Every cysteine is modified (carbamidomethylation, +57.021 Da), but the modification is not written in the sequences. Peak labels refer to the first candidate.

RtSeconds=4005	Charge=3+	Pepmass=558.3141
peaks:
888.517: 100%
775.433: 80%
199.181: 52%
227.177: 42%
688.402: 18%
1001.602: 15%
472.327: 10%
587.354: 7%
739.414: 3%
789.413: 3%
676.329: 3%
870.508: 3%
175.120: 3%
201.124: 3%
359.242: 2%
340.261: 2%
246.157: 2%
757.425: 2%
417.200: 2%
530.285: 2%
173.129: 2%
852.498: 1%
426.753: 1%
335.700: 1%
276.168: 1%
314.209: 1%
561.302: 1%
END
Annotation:
- y1+, 175.12
- y2+, 276.17
- y4+, 561.30
- y5+, 676.33
- y6+, 789.41
Leading candidate: IGTELTGLVIDK(ac)DTR [0.80]
Observed mass: 1671.920 Da

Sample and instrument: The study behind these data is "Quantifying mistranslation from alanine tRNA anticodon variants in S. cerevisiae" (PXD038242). Sample organism: Saccharomyces cerevisiae. Conditions of this sample: material: cells; medium: medium lacking leucine and uracil. Enzymatic digestion was performed using trypsin. Fragmentation by HCD; spectra measured on Orbitrap Eclipse.